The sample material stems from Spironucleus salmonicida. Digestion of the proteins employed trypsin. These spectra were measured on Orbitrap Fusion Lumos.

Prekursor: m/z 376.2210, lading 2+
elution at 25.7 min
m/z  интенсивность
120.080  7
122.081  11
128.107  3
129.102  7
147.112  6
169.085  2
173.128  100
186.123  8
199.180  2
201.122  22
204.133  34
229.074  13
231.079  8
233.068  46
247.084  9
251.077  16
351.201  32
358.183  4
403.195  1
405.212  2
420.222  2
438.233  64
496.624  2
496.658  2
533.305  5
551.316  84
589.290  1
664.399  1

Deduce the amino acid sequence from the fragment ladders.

At charge 2+, a precursor m/z of 376.2210 gives a neutral mass of 750.427 Da.

y ladder from the C-terminus, baseline water + proton = 19.018:
y1 147.112: +128.094 = K
y2 204.133: +57.021 = G
y3 351.201: +147.068 = F
y4 438.233: +87.032 = S
y5 551.316: +113.083 = L/I
y6 664.399: +113.083 = L/I
From: last y ion; to: whole peptide (MH+); difference: 87.04 = S

Peptide match SLISFGK; calc. mass 750.428 Da. Telling L from I takes more than these masses.

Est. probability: 99%
Fragment assignments: [(120.080, "immonium F"), (129.102, "y1-18"), (147.112, "y1"), (173.128, "a2"), (186.123, "y2-18"), (201.122, "b2"), (204.133, "y2"), (351.201, "y3"), (405.212, "internal ISFG"), (420.222, "y4-18"), (438.233, "y4"), (533.305, "y5-18"), (551.316, "y5"), (664.399, "y6")]